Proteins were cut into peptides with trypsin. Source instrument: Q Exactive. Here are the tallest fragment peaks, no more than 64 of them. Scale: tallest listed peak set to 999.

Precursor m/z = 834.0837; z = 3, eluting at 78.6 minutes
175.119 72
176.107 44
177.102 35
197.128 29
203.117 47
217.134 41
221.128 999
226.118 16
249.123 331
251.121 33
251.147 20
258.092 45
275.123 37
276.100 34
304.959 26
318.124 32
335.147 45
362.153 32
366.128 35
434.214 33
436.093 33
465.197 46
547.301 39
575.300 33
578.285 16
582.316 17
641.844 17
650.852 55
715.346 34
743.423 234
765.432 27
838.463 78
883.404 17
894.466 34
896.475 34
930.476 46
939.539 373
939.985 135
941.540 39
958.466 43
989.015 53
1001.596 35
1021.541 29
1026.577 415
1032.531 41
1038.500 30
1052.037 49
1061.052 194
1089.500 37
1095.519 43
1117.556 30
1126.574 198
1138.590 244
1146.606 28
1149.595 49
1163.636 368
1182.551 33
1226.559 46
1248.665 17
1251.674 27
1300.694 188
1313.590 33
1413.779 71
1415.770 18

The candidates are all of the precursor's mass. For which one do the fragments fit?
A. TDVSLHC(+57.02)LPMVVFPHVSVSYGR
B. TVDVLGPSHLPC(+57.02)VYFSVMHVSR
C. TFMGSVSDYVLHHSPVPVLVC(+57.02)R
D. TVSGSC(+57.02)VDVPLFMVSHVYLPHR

TFMGSVSDYVLHHSPVPVLVC(+57.02)R, labeled C.

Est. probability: 99%
Peak annotations: 175.119 is y(1); 197.128 is int. PV; 221.128 is a(2); 249.123 is b(2); 258.092 is int. MGS-H2O; 275.123 is int. HH; 276.100 is int. MGS; 318.124 is y(2)-NH3; 335.147 is y(2); 362.153 is b(3)-H2O; 366.128 is int. SDY; 434.214 is y(3); 465.197 is int. VSDY; 547.301 is y(4); 582.316 is y(10)++; 641.844 is y(11)-H2O++; 650.852 is y(11)++; 743.423 is y(6); 838.463 is y(14)++; 930.476 is y(16)-H2O++; 939.539 is y(8); 989.015 is y(17)++; 1026.577 is y(9); 1032.531 is y(18)++; 1052.037 is y(19)-H2O++; 1061.052 is y(19)++; 1117.556 is y(20)-H2O++; 1126.574 is y(20)++; 1146.606 is y(10)-NH3; 1163.636 is y(10); 1182.551 is b(11)-H2O; 1300.694 is y(11); 1413.779 is y(12)
Looks chimeric with: ANTLSHIGLNQVIPFETVIYNR (3+), giving 894.466 is y(7); 1021.541 is b(10); 1138.590 is y(9); 1149.595 is b(11); 1248.665 is b(12); 1251.674 is y(10)